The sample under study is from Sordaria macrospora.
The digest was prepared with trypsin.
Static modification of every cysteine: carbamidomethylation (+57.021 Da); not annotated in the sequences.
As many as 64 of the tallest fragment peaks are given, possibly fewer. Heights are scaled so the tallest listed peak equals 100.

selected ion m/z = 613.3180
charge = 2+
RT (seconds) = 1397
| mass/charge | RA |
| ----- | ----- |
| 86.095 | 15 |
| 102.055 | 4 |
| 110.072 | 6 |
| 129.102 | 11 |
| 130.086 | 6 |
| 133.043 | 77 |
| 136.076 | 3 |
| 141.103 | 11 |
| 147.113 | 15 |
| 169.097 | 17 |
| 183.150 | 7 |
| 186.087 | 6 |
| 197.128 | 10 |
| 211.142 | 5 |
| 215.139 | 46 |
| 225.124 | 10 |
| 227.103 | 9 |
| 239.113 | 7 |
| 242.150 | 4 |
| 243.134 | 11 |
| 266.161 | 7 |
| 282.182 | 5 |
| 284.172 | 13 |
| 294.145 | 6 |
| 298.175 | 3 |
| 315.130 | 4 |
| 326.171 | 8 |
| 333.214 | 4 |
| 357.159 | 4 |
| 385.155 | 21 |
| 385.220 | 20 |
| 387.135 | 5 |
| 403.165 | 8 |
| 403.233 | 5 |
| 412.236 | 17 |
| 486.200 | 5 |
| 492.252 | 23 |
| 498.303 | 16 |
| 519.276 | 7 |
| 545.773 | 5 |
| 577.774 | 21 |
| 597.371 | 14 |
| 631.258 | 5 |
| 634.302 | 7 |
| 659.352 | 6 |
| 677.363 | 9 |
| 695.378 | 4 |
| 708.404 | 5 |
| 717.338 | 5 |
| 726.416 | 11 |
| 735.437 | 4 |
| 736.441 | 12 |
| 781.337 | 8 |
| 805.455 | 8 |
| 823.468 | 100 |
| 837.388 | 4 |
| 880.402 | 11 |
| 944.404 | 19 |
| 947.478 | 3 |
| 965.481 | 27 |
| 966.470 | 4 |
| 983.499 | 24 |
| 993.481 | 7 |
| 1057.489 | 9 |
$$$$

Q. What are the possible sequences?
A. EICPEVITHK
Confidence: high
Other possibilities: none

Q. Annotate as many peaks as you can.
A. 86.10 [Imm-L/I] | 102.06 [a1] | 110.07 [Imm-H] | 129.10 [y1-18] | 130.09 [y1-17] | 133.04 [Imm-C(cam)] | 147.11 [y1] | 215.14 [a2] | 225.12 [b2-18] | 227.10 [PE internal] | 239.11 [TH internal] | 243.13 [b2] | 266.16 [y2-18] | 284.17 [y2] | 326.17 [PEV internal] | 385.16 [b3-18] | 385.22 [y3] | 387.14 [CPE internal] | 403.17 [b3] | 403.23 [y7-18(2+)] | 412.24 [y7(2+)] | 486.20 [CPEV internal] | 492.25 [y8(2+)] | 498.30 [y4] | 597.37 [y5] | 677.36 [PEVITH internal] | 708.40 [y6-18] | 726.42 [y6] | 805.46 [y7-18] | 823.47 [y7] | 965.48 [y8-18] | 966.47 [y8-17] | 983.50 [y8]
Probably co-isolated: APLYM[Oxidation]DGESVK, 2+, precursor 613.29. Ions: 169.10 [b2] | 282.18 [b3] | 333.21 [y3] | 519.28 [y5] | 634.30 [y6] | 781.34 [y7] | 944.40 [y8] | 1057.49 [y9]